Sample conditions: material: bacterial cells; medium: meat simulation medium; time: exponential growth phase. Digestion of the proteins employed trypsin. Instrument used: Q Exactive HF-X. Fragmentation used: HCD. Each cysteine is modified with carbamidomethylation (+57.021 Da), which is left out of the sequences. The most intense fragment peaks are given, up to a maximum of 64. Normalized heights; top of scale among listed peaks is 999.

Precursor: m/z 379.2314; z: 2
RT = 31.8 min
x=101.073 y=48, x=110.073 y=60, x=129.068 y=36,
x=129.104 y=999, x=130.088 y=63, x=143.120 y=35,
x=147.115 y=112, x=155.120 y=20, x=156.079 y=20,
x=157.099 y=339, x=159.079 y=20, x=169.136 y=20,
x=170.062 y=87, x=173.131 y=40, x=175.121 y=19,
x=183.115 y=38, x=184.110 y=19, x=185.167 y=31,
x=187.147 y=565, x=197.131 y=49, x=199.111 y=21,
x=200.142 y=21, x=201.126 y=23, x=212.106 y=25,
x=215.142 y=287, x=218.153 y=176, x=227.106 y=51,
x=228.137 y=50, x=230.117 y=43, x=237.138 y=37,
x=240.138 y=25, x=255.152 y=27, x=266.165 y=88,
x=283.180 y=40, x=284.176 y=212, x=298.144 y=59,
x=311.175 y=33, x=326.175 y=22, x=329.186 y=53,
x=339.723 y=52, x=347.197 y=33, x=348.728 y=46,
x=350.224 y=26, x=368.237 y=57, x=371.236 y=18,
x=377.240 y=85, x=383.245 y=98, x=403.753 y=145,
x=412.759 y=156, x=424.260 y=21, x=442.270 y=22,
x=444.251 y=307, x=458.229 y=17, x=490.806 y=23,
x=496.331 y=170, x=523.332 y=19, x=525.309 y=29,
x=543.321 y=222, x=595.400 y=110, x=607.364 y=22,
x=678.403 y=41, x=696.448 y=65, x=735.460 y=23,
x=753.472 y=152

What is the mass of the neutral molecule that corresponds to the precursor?
With 1.00728 as the proton mass, (m/z − 1.00728) × 2 = 756.448 Da.

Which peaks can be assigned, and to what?
y(1) +K 147.12; y(2) +A 218.15; y(3) +E 347.20; y(4) +P 444.25; y(5) +V 543.32; b(2) +TL 215.14; y(1)-H2O 129.10; y(1)-NH3 130.09; y(2)-H2O 200.14; y(2)-NH3 201.13; y(3)-H2O 329.19; y(5)-H2O 525.31; b(2)-H2O 197.13; a(2) 187.15; internal PEA 298.14; internal VPE 326.18

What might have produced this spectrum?
- TLVPEAK (confidence 0.99)

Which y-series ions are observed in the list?
y1, y2, y3, y4 and y5.